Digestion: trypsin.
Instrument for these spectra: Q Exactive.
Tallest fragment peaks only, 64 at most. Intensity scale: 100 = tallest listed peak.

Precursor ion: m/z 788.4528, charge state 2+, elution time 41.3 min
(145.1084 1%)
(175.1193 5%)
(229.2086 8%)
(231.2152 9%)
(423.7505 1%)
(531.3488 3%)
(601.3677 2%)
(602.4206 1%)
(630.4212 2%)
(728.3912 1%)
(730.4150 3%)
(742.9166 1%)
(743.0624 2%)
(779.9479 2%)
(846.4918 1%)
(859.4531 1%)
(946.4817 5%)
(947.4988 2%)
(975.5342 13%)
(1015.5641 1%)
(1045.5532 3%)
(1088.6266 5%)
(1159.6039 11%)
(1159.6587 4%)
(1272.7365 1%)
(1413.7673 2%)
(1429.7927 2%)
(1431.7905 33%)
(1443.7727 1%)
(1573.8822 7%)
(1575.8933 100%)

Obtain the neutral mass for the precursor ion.
Take the m/z, subtract 1.00728, multiply what remains by 2, and you get 1574.891 Da.

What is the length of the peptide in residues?
Residue count: 11.

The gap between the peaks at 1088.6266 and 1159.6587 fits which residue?
The spacing of 71.0321 matches alanine (A), whose residue mass is 71.0371.

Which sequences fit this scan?
[+144.1021]-K[+144.1021]NVSEELALER - 0.99

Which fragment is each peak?
whole tag (145.11) | y1 (175.12) | b5++ (423.75) | b2 (531.35) | y5 (601.37) | a3 (602.42) | b3 (630.42) | y6 (730.42) | precursor-NH3++ (779.95) | b5 (846.49) | y7 (859.45) | y8 (946.48) | b6 (975.53) | y9 (1045.55) | b7 (1088.63) | y10 (1159.60) | b8 (1159.66) | b9 (1272.74) | precursor (1575.89)

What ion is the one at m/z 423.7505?
The peak at m/z 423.7505 is b5++: the first 5 residues (KNVSE), charge 2+.

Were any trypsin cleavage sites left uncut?
Missed cleavages: 1; C-terminal to K1.